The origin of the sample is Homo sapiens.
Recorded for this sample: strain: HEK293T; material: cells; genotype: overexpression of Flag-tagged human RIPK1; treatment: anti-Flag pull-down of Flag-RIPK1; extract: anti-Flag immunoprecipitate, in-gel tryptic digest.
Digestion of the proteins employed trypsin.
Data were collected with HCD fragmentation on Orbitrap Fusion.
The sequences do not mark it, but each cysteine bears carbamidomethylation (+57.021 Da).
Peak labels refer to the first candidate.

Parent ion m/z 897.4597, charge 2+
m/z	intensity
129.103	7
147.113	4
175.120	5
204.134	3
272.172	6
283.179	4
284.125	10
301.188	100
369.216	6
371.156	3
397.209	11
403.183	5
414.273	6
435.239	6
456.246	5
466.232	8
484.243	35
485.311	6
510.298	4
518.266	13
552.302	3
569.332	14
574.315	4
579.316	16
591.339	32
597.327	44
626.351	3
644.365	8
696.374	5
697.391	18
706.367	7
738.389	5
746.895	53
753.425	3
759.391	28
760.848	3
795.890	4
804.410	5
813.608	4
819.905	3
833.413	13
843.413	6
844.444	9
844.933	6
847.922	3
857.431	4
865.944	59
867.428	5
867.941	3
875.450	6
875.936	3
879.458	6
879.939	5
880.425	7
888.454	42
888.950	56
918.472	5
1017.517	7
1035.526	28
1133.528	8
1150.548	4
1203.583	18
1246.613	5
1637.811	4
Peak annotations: {"y1": 175.120, "y2": 272.172, "y3": 435.239, "y4": 591.339, "y5": 706.367, "y8": 1035.526, "y8^2": 518.266, "y9": 1150.548, "y11^2": 696.374, "y12^2": 746.895, "y13^2": 804.410, "y14^2": 847.922, "b4": 403.183, "b6": 644.365, "b7": 759.391, "b11": 1203.583, "y4-NH3": 574.315, "y7-NH3^2": 466.232, "y8-H2O": 1017.517, "y9-NH3": 1133.528, "y10-NH3": 1246.613, "y12-NH3^2": 738.389, "y13-NH3^2": 795.890, "b3-H2O": 284.125, "b6-H2O": 626.351, "precursor-H2O^2": 888.454, "precursor-NH3^2": 888.950}
First choice: VSDTKIDSIEDRYPR 0.99
PTMs: none; Chemical formula: C76H124N22O28; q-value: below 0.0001; Source protein: FAS-associated death domain protein (FADD, Q13158); Species: Homo sapiens